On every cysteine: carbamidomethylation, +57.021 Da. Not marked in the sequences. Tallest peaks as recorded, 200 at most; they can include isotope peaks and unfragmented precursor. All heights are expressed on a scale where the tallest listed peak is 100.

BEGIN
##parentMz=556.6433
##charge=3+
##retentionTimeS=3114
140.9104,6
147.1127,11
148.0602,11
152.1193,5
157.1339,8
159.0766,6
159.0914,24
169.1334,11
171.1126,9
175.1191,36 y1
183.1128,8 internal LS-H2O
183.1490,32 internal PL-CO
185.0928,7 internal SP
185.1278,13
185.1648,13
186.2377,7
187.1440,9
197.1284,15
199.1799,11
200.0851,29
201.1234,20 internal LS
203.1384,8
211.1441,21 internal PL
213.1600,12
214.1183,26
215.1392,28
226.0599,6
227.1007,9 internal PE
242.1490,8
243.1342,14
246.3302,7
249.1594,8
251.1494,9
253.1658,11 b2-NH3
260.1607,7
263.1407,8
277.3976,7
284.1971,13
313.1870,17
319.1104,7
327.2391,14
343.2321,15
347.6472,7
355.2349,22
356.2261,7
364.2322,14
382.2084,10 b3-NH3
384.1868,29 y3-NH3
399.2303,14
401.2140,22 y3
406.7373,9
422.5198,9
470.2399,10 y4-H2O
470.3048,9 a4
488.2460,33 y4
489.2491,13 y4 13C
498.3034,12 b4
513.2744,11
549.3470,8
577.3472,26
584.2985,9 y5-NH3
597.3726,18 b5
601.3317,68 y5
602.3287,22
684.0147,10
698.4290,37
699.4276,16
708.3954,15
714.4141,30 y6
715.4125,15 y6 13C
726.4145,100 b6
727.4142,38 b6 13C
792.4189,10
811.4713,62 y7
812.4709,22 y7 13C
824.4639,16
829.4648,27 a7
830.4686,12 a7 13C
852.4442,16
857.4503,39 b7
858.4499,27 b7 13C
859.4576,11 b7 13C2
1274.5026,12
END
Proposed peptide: LREVVEMPLLSPER, probability 0.99
Molecular formula: C73H126N20O22S; Calculated monoisotopic mass: 1666.9076 Da; Error: +0.3 ppm; Matched intensity: 53%; Protein match: 26S proteasome regulatory subunit 7 homolog (MMYC01_202595, A0A175WBA2); Protein positions: 193-206; Protein's organism: Madurella mycetomatis; Neutral mass: 1666.908 Da; Residues whose order the peaks leave open: L1-V4, P12-E13

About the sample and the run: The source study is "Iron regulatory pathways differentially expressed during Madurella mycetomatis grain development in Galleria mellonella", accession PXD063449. The analysed material came from Madurella mycetomatis. Sample details: strain: MM55; material: mycelia; treatment: iron limitation; time: 7 days; medium: iron-deplete yeast nitrogen base with glucose and glutamine, pH 6.5; extract: SDS lysate, FASP tryptic digest. Proteins were proteolysed with trypsin. Spectra from Q Exactive, fragmentation method HCD.